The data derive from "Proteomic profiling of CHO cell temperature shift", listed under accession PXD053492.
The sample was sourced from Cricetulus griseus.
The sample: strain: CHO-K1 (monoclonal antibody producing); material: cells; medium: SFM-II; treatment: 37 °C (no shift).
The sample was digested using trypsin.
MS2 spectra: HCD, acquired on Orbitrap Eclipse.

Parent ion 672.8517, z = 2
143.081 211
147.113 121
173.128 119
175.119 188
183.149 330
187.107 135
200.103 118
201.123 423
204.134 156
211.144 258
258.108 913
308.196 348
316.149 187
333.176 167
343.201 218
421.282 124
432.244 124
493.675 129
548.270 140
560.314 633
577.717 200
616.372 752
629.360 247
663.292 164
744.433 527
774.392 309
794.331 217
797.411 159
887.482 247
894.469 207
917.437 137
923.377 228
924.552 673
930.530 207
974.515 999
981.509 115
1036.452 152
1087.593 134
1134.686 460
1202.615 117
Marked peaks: 143.081 [b_2]; 147.113 [y_1]; 187.107 [y_2-NH3]; 204.134 [y_2]; 258.108 [b_3]; 316.149 [y_3-NH3]; 333.176 [y_3]; 432.244 [y_4]; 774.392 [y_7]; 887.482 [y_8]; 974.515 [y_9]; 1087.593 [y_10]; 1202.615 [y_11]
Interpretation: AADISLDNLVEGK (almost certain, 99%)
Molecular formula: C57H97N15O22
Calculated mass: 1343.6933 Da
Error: -3.3 ppm
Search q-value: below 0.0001
Neutral mass: 1343.689 Da
Order taken from the database: D7-L9
Probable co-eluting peptide: LPPIPVVPVSAQK [z=2] - 211.144 [b_2]; 308.196 [b_3]; 421.282 [b_4]; 629.360 [y_6]; 924.552 [y_9]; 1134.686 [y_11]